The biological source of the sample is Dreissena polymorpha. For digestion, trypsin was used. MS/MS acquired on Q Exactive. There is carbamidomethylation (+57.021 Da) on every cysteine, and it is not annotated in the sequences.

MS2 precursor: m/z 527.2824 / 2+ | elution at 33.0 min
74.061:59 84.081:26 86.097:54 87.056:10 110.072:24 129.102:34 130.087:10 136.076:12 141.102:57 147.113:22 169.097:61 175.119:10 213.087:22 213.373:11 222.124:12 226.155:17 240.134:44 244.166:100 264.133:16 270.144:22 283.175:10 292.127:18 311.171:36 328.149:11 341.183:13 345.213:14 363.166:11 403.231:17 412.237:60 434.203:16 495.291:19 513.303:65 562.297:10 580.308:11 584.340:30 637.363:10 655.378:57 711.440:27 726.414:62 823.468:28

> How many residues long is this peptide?
Peptide length = 11 residues.

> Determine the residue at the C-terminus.
Lysine, written K.

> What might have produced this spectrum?
[Acetyl]-STPAAAPATPK
Assignment confidence: 0.99
Competing matches: nothing close

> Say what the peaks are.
[(244.17, "y2+"), (513.30, "y5+"), (726.41, "y8+"), (169.10, "internal PA"), (412.24, "y9++"), (74.06, "T immonium"), (141.10, "internal PA-CO"), (655.38, "y7+"), (240.13, "internal PAA"), (311.17, "internal PAAA"), (129.10, "y1-H2O+"), (584.34, "y6+"), (823.47, "y9+"), (84.08, "K-NH3 immonium"), (147.11, "y1+"), (213.09, "b2-H2O+"), (270.14, "internal TPA"), (495.29, "y5-H2O+"), (226.16, "y2-H2O+"), (403.23, "y9-H2O++"), (345.21, "y3+"), (341.18, "internal TPAA"), (328.15, "b3+"), (637.36, "y7-H2O+"), (130.09, "y1-NH3+")]